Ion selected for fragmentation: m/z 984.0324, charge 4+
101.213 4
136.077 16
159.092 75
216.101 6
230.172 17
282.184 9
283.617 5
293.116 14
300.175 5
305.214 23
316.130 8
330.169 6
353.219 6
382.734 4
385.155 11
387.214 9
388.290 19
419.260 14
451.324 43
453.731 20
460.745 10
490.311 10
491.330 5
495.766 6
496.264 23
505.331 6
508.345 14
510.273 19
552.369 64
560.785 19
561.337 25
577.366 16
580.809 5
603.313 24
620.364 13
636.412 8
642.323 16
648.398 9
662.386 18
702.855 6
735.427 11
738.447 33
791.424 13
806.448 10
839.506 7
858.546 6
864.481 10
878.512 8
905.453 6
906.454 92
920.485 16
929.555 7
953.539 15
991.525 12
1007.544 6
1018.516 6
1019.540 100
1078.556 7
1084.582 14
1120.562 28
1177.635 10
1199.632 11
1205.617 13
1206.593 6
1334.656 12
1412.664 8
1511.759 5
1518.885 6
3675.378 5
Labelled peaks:
1019.54  b7+
906.45  b6+
159.09  imm W
552.37  y2+
451.32  y1+
738.45  y3+
561.34  b3+
305.21  tag ion
662.39  b4+
577.37  int SGK(+304.21)
953.54  y5+
419.26  b1+
1084.58  y6+
1205.62  b8+
791.42  b5+
1334.66  b9+
1199.63  b17++
282.18  int PIA
316.13  int WE
839.51  y4+
353.22  int PIAA
330.17  int ESL
300.18  int LW
Peptide call: (+304.21)-NAATEDLWESLESASGK(+304.21)PIAAVMNTWTK(+304.21)
Conf.: 99%
Modified residues: a TMTpro tag on the N-terminus, a TMTpro tag on K17 and a TMTpro tag on K28
Error: +4.9 ppm
Matched intensity: 56%
Protein: Puromycin-sensitive aminopeptidase (Npepps, Q11011)
Neutral mass: 3932.100 Da
Likely interfering peptide: (+304.21)-SLDWNAEYEVYVVAENQQGK(+304.21) (3+, m/z 984.17): b2+ 505.33, y2+ 508.35, b3+ 620.36, y5+ 878.51, b5+ 920.49, b6+ 991.53, y6+ 1007.54, b7+ 1120.56, b9+ 1412.66

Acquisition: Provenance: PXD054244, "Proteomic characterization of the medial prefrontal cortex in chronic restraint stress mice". Derived from Mus musculus. Conditions of this sample: material: medial prefrontal cortex. Cleavage enzyme: trypsin. The instrument in this experiment was Orbitrap Fusion Lumos.